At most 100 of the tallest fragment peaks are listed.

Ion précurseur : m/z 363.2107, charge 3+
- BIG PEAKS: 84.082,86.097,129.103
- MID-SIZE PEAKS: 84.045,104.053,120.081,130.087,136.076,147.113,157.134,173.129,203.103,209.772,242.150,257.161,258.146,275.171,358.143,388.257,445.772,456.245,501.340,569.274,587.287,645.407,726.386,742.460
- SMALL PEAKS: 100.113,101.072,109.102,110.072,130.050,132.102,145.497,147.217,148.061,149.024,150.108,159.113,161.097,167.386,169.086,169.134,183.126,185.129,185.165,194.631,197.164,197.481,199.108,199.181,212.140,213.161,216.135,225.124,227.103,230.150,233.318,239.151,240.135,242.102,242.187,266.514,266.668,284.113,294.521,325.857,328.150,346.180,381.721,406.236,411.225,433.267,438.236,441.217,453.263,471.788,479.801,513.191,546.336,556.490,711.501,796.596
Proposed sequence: KTPEMIIQK
Certainty: 99%
Modified residues: none; Cleavages seen: 6 of 8; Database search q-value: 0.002; Protein: Neuroblast differentiation-associated protein AHNAK (AHNAK, Q09666); Position in protein: 489-497; Measured neutral mass: 1086.610 Da; Residues the ladder does not order: K1-T2, P3-E4
Fragment ions: y1 at 147.113, y2 at 275.171, y3 at 388.257, y3 2+ at 194.631, y4 at 501.340, b2 at 230.150, b4 at 456.245, b5 at 587.287, y1-H2O at 129.103, y1-NH3 at 130.087, y2-H2O at 257.161, y2-NH3 at 258.146, b2-H2O at 212.140, b4-H2O at 438.236, b5-H2O at 569.274, TPE internal at 328.150, PEM internal at 358.143, immonium E-H2O at 84.045, immonium K-NH3 at 84.082, immonium L/I at 86.097, immonium Q at 101.072, immonium M at 104.053

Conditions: Material from Homo sapiens was analysed. Keep in mind that nobody digested this sample with a protease before measuring it. Acquired on Q Exactive HF.